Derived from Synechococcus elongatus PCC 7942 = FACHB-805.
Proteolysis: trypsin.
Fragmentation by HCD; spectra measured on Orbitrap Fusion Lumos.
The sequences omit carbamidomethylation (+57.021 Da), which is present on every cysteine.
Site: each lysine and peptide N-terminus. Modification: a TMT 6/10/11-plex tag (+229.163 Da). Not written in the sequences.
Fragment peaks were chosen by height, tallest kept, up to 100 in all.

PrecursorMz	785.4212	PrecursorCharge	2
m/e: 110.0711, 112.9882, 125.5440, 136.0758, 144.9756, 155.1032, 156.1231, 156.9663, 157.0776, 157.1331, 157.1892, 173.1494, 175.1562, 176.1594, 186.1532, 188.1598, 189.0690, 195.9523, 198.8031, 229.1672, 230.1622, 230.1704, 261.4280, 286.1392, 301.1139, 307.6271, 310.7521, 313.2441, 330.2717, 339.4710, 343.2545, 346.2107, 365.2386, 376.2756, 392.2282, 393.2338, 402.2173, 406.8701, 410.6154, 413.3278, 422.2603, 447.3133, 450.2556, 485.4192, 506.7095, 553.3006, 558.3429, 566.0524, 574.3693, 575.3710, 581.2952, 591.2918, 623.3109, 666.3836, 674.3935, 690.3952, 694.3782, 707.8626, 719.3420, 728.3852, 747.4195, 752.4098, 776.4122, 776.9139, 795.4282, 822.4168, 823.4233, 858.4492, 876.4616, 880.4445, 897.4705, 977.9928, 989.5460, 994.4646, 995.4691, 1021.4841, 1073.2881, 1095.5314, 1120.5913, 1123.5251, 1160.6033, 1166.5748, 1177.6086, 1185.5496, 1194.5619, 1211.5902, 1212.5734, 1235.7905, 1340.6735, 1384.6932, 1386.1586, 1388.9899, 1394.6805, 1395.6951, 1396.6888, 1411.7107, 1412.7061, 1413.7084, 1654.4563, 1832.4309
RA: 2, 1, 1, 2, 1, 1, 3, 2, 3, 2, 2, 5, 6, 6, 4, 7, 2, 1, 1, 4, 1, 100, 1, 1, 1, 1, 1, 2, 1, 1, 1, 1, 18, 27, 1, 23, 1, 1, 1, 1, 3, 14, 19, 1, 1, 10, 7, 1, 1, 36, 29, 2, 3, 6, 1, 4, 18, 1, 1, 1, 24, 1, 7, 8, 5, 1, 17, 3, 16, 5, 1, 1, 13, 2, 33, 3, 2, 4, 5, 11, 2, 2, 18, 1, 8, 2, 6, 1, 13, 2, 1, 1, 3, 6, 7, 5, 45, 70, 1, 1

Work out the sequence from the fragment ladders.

Precursor (2+) at m/z 785.4212: neutral mass 1568.828 Da.

y series, read from the C-terminus, starting from water plus a proton (19.018):
y1 376.2756: +357.2578 = K(+229.16)
y2 447.3133: +71.0377 = A
y3 575.3710: +128.0577 = Q
y4 690.3952: +115.0242 = D
y5 747.4195: +57.0243 = G
y6 876.4616: +129.0421 = E
y7 989.5460: +113.0844 = L/I
y8 1120.5913: +131.0453 = M
y9 1177.6086: +57.0173 = G
From: last y ion; to: whole peptide (MH+); difference: 392.23 = Y with the terminal +229.16

b series from the N-terminal end, starting value H+ (1.007):
b1 393.2338: +392.2265 = Y with the terminal +229.16
b2 450.2556: +57.0218 = G
b3 581.2952: +131.0396 = M
b4 694.3782: +113.0830 = L/I
b5 823.4233: +129.0451 = E
b6 880.4445: +57.0212 = G
b7 995.4691: +115.0246 = D
b8 1123.5251: +128.0560 = Q
b9 1194.5619: +71.0368 = A
Taking water and the last b ion from MH+ leaves 357.26 = K(+229.16)

Peptide: YGMLEGDQAK | calculated mass: 1568.827 Da. Telling L from I takes more than these masses.

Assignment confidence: near certain
Fragment assignments:
136.0758: Y immonium
189.0690: int. GM
230.1704: intact tag
301.1139: int. GDQ
365.2386: a1
376.2756: y1
393.2338: b1
422.2603: a2
447.3133: y2
450.2556: b2
553.3006: a3
558.3429: y3-NH3
575.3710: y3
581.2952: b3
666.3836: a4
690.3952: y4
694.3782: b4
747.4195: y5
776.4122: parent-H2O^2
776.9139: parent-NH3^2
795.4282: a5
823.4233: b5
858.4492: y6-H2O
876.4616: y6
880.4445: b6
989.5460: y7
995.4691: b7
1095.5314: a8
1120.5913: y8
1123.5251: b8
1166.5748: a9
1177.6086: y9
1194.5619: b9